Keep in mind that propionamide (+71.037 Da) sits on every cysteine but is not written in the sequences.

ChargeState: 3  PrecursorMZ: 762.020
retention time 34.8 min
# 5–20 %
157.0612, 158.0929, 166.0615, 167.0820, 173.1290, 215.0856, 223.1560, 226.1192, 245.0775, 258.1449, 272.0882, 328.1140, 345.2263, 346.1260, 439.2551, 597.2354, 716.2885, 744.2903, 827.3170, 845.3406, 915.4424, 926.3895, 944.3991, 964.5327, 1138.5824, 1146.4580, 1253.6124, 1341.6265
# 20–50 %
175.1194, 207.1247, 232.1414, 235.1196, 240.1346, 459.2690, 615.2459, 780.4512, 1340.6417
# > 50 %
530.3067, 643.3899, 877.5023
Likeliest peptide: (pyro)-QMEKDETVSDCSPHIANIGR - near certain
Formula: C93H150N28O35S2; Calculated mass: 2283.0260 Da; Explained intensity: 86%; Species: Homo sapiens; Precursor neutral mass: 2283.038 Da; Residues the ladder does not order: Q1-D5
Peak assignments: y(5)+ 530.3067; y(8)+ 877.5023; y(6)+ 643.3899; int(EK-H2O) 240.1346; b(5)+ 615.2459; int(PH) 235.1196; y(4)+ 459.2690; y(7)+ 780.4512; y(12)+ 1340.6417; y(2)+ 232.1414; y(1)+ 175.1194; int(PH-CO) 207.1247; y(9)+ 964.5327; b(6)+ 744.2903; b(10)+ 1146.4580; y(10)+ 1138.5824; b(8)+ 944.3991; b(5)-H2O+ 597.2354; int(DET-H2O) 328.1140; b(8)-H2O+ 926.3895; b(7)+ 845.3406; int(DET) 346.1260; int(DE) 245.0775; y(11)+ 1253.6124; y(3)+ 345.2263; y(8)++ 439.2551; a(2)+ 215.0856; y(1)-NH3+ 158.0929; int(EK) 258.1449

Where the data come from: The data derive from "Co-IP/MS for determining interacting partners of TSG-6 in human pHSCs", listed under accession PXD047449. Sample organism: Homo sapiens. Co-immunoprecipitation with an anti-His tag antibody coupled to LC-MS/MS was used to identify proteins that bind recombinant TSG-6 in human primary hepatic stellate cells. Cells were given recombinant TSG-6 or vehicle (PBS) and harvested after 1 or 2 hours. Experimental condition: material: primary hepatic stellate cells; treatment: vehicle (PBS); time: 1 h; extract: anti-His tag co-immunoprecipitation. Proteins were digested with trypsin. Measured on Orbitrap Fusion (HCD).